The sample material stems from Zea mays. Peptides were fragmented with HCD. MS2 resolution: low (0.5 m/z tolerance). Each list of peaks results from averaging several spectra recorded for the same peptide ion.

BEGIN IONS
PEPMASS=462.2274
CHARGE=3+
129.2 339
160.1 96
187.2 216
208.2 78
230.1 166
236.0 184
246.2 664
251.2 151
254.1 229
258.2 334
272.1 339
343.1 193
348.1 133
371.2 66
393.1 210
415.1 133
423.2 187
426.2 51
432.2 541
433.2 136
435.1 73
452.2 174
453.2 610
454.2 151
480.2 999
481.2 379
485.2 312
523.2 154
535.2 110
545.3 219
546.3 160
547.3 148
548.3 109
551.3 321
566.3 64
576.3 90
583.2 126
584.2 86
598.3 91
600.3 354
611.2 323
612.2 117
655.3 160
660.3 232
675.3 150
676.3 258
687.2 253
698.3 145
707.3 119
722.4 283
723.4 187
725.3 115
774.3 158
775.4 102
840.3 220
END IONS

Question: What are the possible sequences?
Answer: DHLGGMNDLWVK
Match probability: 99%
Alternatives: none

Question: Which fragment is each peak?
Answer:
m/z 246.2: y2
m/z 432.2: y3
m/z 545.3: y4
m/z 660.3: y5
m/z 774.3: y6
m/z 453.2: y7++
m/z 423.2: b4
m/z 480.2: b5
m/z 611.2: b6
m/z 725.3: b7
m/z 840.3: b8
m/z 348.1: b3-H2O
m/z 452.2: a5
m/z 433.2: y3 M+1
m/z 481.2: b5 M+1
m/z 612.2: b6 M+1
m/z 775.4: y6 M+1

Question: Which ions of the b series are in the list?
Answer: b4, b5, b6, b7 and b8.

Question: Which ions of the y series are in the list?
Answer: y2, y3, y4, y5, y6 and y7.